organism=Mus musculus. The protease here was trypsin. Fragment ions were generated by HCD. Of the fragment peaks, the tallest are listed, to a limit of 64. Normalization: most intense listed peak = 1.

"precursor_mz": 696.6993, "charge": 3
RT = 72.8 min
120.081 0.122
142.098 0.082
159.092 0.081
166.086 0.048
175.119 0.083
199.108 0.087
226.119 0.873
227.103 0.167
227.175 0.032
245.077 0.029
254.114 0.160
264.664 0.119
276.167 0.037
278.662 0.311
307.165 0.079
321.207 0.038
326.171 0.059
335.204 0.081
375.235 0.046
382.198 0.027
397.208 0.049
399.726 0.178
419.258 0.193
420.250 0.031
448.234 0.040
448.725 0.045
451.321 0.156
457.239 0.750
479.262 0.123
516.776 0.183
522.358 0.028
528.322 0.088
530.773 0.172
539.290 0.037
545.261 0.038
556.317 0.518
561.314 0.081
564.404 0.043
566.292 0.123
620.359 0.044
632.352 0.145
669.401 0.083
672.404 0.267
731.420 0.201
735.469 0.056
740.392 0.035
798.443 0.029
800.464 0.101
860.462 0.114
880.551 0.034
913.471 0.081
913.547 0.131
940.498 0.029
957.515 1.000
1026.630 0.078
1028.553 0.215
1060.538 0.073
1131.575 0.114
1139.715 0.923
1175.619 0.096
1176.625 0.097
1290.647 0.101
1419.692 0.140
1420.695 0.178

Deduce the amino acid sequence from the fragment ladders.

Given a precursor m/z of 696.6993 and a charge of 3+, the neutral mass equals 2087.076 Da.

From a start of water plus a proton (19.018), the y ions read from the C-terminal end:
y1 175.119: +156.101 = R
y2 276.167: +101.048 = T
y3 375.235: +99.068 = V
y4 561.314: +186.079 = W
y5 632.352: +71.038 = A
y6 731.420: +99.068 = V
y7 860.462: +129.042 = E
y8 957.515: +97.053 = P
y9 1028.553: +71.038 = A
y10 1175.619: +147.066 = F
y11 1290.647: +115.028 = D
y12 1419.692: +129.045 = E
Interval from the last y ion to the full peptide (MH+): 668.39 = unidentified residues

b-ion series, N-terminus onward, starting at 1.007 (a proton):
b1 419.258: +418.251 = N with the terminal +304.21
b2 556.317: +137.059 = H
b3 669.401: +113.084 = L/I
b4 798.443: +129.042 = E
b5 913.471: +115.028 = D
b6 1060.538: +147.067 = F
b7 1131.575: +71.037 = A

Assigned peptide (+304.21)-NHIEDFAPEVAWVTR, theoretical mass 2087.076 Da. These steps cannot tell L from I.

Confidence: high
Annotation:
y1 175.119
y2 276.167
y3 375.235
y4 561.314
y5 632.352
y6 731.420
y7 860.462
y8 957.515
y8++ 479.262
y9 1028.553
y10 1175.619
y11 1290.647
y12 1419.692
b1 419.258
b2 556.317
b2++ 278.662
b3 669.401
b3++ 335.204
b4 798.443
b4++ 399.726
b5 913.471
b5++ 457.239
b6 1060.538
b6++ 530.773
b7 1131.575
b7++ 566.292
y8-NH3 940.498
b2-NH3 539.290
b5-H2O++ 448.234
b5-NH3++ 448.725
a2 528.322
int PE-CO 199.108
int PE 227.103
int ED 245.077
int PEV 326.171
int APEV 397.208
immonium F 120.081
immonium W 159.092
y10 isotope 1176.625
y12 isotope 1420.695